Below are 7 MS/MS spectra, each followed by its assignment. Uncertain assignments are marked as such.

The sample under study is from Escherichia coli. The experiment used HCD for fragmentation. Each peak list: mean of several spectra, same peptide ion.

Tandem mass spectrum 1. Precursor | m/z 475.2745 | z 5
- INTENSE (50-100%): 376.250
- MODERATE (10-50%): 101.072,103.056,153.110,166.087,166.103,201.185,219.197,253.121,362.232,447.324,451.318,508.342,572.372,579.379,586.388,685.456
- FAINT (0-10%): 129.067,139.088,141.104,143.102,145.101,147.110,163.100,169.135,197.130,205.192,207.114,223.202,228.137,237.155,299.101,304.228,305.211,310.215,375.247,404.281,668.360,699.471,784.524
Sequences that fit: {"(itraq8)-APVIVQFSN(deam)GGASFIAGK(itraq8)": "fairly confident, 90%"}
Interpreted peaks:
376.250	b1
508.342	y2
685.456	b4
572.372	b3
579.379	y3
451.318	y1
101.072	Imm-Q
197.130	int. PV
305.211	whole tag
169.135	int. PV-CO
310.215	int. PVI
228.137	int. VQ
129.067	int. GA
784.524	b5

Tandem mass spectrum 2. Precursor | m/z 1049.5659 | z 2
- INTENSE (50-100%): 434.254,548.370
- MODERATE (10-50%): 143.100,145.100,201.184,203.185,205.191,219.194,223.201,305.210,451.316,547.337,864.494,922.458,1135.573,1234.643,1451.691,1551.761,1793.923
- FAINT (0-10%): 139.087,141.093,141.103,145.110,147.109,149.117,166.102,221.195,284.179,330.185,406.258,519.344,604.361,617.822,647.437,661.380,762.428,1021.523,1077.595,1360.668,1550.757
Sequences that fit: {"(itraq8)-ELGGTC(cam)VNVGC(cam)VPK(itraq8)": "confident, 99%"}
Interpreted peaks:
548.370	y2
434.254	b1
547.337	b2
1135.573	b8
451.316	y1
864.494	y5
922.458	b6
1451.691	b11
305.210	whole tag
1551.761	b12 isotope
1234.643	b9
1550.757	b12
1021.523	b7
604.361	b3
762.428	b5
661.380	b4
647.437	y3
1077.595	y7
406.258	a1
519.344	a2

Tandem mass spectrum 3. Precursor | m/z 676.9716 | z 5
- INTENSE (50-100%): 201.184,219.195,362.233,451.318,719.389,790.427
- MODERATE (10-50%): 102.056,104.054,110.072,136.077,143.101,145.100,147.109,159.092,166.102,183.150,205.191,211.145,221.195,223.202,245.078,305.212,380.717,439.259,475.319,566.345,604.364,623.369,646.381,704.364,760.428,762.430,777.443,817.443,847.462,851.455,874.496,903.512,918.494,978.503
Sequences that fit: {"(itraq8)-GIEDALTADGK(itraq8)PLLDVWMSHGDK(itraq8)": "confident, 99%"}
Interpreted peaks:
719.389	b4
790.427	b5
451.318	y1
362.233	b1
475.319	b2
159.092	Imm-W
110.072	Imm-H
102.056	Imm-E
623.369	y3
305.212	whole tag
847.462	y5
183.150	int. PL-CO
211.145	int. PL
851.455	y12 2+
439.259	int. PLLD
380.717	y4 2+
604.364	b3
104.054	Imm-M
760.428	y4
903.512	b6
762.430	a5
978.503	y6
566.345	y2
245.078	int. ED

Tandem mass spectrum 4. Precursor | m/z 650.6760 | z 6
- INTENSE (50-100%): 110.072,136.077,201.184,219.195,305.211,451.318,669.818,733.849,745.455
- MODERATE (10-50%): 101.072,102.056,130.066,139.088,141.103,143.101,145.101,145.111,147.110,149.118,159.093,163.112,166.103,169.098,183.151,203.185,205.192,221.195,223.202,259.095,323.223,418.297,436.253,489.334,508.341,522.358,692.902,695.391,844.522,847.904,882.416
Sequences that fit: {"(itraq8)-GANFDK(itraq8)YAGQDIVSNASC(cam)TTNC(cam)LAPLAK(itraq8)": "tentative, 60%", "something unlisted": "tentative, 40%"}
Interpreted peaks:
451.318	y1
136.077	Imm-Y
305.211	whole tag
522.358	y2
101.072	Imm-Q

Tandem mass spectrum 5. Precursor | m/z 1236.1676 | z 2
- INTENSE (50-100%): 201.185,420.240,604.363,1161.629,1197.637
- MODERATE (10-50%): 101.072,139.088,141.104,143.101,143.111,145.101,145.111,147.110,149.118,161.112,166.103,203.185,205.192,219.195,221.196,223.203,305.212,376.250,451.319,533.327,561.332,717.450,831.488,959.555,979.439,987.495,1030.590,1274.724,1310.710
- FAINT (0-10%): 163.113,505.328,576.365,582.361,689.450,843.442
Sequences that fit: {"(itraq8)-DLALNQAMIPLGSC(cam)TMK(itraq8)": "confident, 99%"}
Interpreted peaks:
420.240	b1
1197.637	y8
604.363	b3
1161.629	b8
533.327	b2
451.319	y1
1030.590	b7
959.555	b6
717.450	b4
1274.724	b9
831.488	b5
305.212	whole tag
1310.710	y9
101.072	Imm-Q
987.495	y6
505.328	a2
843.442	y4
689.450	a4
582.361	y2
576.365	a3

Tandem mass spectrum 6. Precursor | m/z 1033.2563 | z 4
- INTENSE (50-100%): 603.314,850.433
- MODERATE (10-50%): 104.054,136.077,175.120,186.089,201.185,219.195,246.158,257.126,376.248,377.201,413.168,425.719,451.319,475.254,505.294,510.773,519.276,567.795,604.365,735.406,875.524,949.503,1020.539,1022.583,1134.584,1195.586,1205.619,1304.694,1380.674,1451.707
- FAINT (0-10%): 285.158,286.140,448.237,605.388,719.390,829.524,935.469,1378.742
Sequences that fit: {"(itraq8)-AEVMDVANAVLDGTDAVMLSAETAAGQYPSETVAAMAR": "confident, 98%"}
Interpreted peaks:
850.433	b5
1195.586	y11
1380.674	y13
949.503	b6
1205.619	b9
1020.539	b7
186.089	int. AN
505.294	b2
1451.707	y14
1304.694	b10
257.126	int. ANA
604.365	b3
175.120	y1
136.077	Imm-Y
735.406	b4
376.248	b1
519.276	y5
104.054	Imm-M
1134.584	b8
246.158	y2
377.201	y3
935.469	y9
285.158	int. VAN
719.390	y7
448.237	y4
286.140	int. DVA

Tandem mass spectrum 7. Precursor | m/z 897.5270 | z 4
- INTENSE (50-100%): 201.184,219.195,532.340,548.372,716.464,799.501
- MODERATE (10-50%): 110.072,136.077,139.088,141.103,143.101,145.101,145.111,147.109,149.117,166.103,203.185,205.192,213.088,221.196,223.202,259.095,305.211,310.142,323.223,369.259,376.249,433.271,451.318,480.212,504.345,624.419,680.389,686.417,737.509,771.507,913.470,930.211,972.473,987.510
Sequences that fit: {"(itraq8)-AGVPGIPPN(deam)STLVFDVELLDVK(itraq8)PAPK(itraq8)": "fairly confident, 90%"}
Interpreted peaks:
532.340	b3
799.501	b6
716.464	y4
548.372	y2
686.417	b5
433.271	b2
451.318	y1
305.211	whole tag
310.142	int. PPN(deam)
771.507	a6
504.345	a3
376.249	b1
930.211	y20 3+
624.419	y6 2+
213.088	int. PN(deam)